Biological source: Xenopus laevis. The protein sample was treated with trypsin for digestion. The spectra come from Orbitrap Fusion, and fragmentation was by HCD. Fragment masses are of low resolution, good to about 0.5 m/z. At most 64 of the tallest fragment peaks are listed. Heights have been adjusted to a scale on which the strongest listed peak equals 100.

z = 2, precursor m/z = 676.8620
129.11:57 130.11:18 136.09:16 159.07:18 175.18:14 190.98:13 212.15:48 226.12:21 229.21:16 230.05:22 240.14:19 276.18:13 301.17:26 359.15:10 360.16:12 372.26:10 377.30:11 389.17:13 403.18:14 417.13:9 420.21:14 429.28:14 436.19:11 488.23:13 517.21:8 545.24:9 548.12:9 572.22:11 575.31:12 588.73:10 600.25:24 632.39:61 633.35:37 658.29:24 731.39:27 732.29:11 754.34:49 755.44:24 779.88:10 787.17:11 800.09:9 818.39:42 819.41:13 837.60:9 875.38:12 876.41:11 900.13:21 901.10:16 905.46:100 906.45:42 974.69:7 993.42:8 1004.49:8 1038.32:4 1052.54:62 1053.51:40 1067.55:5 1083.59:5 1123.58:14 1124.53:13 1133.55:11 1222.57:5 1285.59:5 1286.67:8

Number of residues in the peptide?
Residues: 14.

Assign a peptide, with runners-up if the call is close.
ASAAFSSVGSVITR
Probability: 0.99
Other contenders: none

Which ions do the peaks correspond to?
m/z 159.07: b2
m/z 175.18: y1
m/z 212.15: b3-H2O
m/z 230.05: b3
m/z 276.18: y2
m/z 301.17: b4
m/z 372.26: y3-NH3
m/z 389.17: y3
m/z 420.21: a5
m/z 488.23: y4
m/z 517.21: b6-H2O
m/z 575.31: y5
m/z 632.39: y6
m/z 731.39: y7
m/z 732.29: y7 isotope
m/z 818.39: y8
m/z 819.41: y8 isotope
m/z 905.46: y9
m/z 906.45: y9 isotope
m/z 1052.54: y10
m/z 1053.51: y10 isotope
m/z 1123.58: y11

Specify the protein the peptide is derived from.
Uncharacterized protein LOC734839 isoform X4 (tpd52.S, A0A8J1L0V3), residues 147 to 160 (not unique: other genes encoding it, 1).

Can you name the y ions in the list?
y1, y2, y3, y4, y5, y6, y7, y8, y9, y10 and y11.

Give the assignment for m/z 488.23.
What appears at m/z 488.23 is y4, namely the last 4 residues (VITR), charge 1+.

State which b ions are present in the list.
b2, b3 and b4.